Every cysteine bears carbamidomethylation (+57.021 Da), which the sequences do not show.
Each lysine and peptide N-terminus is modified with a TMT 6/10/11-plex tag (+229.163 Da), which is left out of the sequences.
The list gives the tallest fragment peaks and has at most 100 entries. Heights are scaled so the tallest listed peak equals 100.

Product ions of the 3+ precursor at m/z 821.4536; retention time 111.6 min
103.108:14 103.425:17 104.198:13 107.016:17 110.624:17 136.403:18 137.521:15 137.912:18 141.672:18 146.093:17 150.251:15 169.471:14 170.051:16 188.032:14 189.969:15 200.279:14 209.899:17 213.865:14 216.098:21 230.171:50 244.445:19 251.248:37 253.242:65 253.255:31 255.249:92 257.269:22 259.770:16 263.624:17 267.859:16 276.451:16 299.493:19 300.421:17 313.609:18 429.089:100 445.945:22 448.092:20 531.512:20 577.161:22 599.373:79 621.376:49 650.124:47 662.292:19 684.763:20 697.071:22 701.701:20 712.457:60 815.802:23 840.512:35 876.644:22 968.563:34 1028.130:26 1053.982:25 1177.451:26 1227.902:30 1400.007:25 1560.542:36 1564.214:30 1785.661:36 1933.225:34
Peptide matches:
  IQQLQQSQQASQMIGSTK (strong)
Mods: only the fixed ones | Error: +1.0 ppm | Matched intensity: 19% | Backbone bonds with an ion: 5 of 17 | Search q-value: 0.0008 | Source protein: Prefoldin subunit 5 (A0A3Q2DLN5) | Protein positions: 152-169 | Organism: Cyprinodon variegatus | Observed mass: 2461.339 Da
Explained peaks:
whole tag	230.171
b3	599.373
y4	621.376
b4	712.457
b5	840.512
b6	968.563

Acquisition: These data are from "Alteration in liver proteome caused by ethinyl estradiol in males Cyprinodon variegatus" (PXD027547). Sample from Cyprinodon variegatus. Sample details: run type: fraction series; material: liver; sex: male; TMT mix: 5 ethinyl estradiol 100 ng/L pools and 5 solvent control (DMSO) pools; time: 7 days exposure. Proteins were cut into peptides with trypsin. Tandem mass spectra were obtained on LTQ Orbitrap Elite.